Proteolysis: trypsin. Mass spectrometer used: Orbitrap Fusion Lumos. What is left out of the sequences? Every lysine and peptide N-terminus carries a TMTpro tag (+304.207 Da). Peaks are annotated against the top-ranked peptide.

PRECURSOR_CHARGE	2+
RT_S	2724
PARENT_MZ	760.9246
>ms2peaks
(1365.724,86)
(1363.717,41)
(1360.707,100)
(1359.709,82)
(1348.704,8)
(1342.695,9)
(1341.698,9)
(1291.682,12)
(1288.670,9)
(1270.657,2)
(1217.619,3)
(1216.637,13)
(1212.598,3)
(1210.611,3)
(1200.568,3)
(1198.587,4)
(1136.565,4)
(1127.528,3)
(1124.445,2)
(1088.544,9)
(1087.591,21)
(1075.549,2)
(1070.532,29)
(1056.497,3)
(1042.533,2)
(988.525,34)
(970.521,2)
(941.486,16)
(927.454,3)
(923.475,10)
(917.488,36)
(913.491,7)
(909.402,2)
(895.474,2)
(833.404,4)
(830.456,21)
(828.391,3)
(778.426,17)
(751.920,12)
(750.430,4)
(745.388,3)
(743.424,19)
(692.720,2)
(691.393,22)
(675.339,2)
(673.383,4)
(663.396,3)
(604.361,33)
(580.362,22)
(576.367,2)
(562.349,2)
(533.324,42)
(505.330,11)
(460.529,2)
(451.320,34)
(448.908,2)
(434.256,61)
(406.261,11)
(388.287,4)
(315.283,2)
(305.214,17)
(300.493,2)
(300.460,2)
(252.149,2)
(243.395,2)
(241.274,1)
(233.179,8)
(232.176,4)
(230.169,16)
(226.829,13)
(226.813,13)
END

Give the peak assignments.
ion	m/z
y(1) +K	451.320
y(2) +E	580.362
y(3) +Y	743.424
y(4) +S	830.456
y(5) +S	917.488
y(6) +A	988.525
y(7) +V	1087.591
b(1) +E	434.256
b(2) +V	533.324
b(3) +A	604.361
b(4) +S	691.393
b(5) +S	778.426
b(6) +Y	941.486
b(7) +E	1070.532
y(2)-H2O	562.349
y(6)-H2O	970.521
b(4)-H2O	673.383
b(6)-H2O	923.475
a(1)	406.261
a(2)	505.330
a(3)	576.367
a(4)	663.396
a(5)	750.430
a(6)	913.491
a(7)	1042.533
p-H2O 2+	751.920
whole tag	305.214

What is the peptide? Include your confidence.
EVASSYEK (near certain, 99%)

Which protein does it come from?
Mcp protein (mcp, Q6MPC5), residues 35 to 42.